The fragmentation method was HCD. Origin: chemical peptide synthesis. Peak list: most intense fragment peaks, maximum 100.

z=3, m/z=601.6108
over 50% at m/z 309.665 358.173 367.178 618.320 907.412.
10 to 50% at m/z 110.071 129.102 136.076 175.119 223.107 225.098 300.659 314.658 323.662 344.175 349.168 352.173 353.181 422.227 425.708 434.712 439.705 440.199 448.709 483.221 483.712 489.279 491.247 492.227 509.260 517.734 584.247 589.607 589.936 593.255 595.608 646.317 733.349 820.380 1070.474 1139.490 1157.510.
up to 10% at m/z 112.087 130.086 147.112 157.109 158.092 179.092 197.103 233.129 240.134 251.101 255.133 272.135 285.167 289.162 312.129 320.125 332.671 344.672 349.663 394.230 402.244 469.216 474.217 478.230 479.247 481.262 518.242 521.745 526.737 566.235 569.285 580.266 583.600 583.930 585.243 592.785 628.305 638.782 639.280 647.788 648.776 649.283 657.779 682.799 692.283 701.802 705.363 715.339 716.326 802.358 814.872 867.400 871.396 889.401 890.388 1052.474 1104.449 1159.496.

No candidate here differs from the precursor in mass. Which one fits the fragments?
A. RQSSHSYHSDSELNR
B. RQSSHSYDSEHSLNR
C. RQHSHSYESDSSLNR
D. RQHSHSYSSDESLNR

Answer: D
Per candidate, the matched b and y ions number 14 for A, 8 for B, 19 for C and 23 for D.

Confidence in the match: high
Annotation: 110.071: Imm-H | 112.087: Imm-R-NH3 | 136.076: Imm-Y | 157.109: y1-H2O | 158.092: y1-NH3 | 175.119: y1 | 197.103: int HS-CO | 223.107: int SY-CO | 225.098: int HS | 251.101: int SY | 255.133: b4²⁺ | 272.135: y2-NH3 | 285.167: b2 | 289.162: y2 | 300.659: y5-H2O²⁺ | 309.665: y5²⁺ | 312.129: int SHS | 314.658: b5-H2O²⁺ | 323.662: b5²⁺ | 358.173: b6-H2O²⁺ | 367.178: b6²⁺ | 394.230: a3 | 402.244: y3 | 422.227: b3 | 439.705: b7-H2O²⁺ | 440.199: b7-NH3²⁺ | 448.709: b7²⁺ | 481.262: a4 | 483.221: b8-H2O²⁺ | 483.712: b8-NH3²⁺ | 489.279: y4 | 491.247: b4-H2O | 492.227: b8²⁺ | 509.260: b4 | 526.737: b9-H2O²⁺ | 584.247: b10-H2O²⁺ | 593.255: b10²⁺ | 595.608: precursor-H2O³⁺ | 618.320: y5 | 628.305: b5-H2O | 638.782: y11-H2O²⁺ | 639.280: y11-NH3²⁺ | 646.317: b5 | 647.788: y11²⁺ | 648.776: b11-H2O²⁺ | 649.283: b11-H2O²⁺ 13C | 657.779: b11²⁺ | 692.283: b12-H2O²⁺ | 715.339: b6-H2O | 716.326: b6-NH3 | 733.349: b6 | 820.380: y7 | 889.401: y8-H2O | 890.388: y8-NH3 | 907.412: y8 | 1052.474: b9-H2O | 1070.474: b9 | 1139.490: y10-H2O | 1157.510: y10